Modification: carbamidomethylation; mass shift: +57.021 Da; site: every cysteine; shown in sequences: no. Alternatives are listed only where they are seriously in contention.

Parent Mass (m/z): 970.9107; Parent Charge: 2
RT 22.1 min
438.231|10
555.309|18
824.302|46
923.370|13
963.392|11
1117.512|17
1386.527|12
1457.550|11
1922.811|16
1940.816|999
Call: VGLDVASSCEVGNCGTCR, 60%
Neutral mass: 1939.807 Da
Fragment annotation:
- y7, 824.302
- y8, 923.370
- y12, 1386.527
- y13, 1457.550
- b6, 555.309
- b11, 1117.512
- parent, 1940.816

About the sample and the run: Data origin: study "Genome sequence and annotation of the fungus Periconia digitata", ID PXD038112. The sample derives from Periconia digitata. Sample conditions: strain: Y3 (CNCM I-4278); material: mycelium. The protease used was trypsin. The instrument used was timsTOF Pro.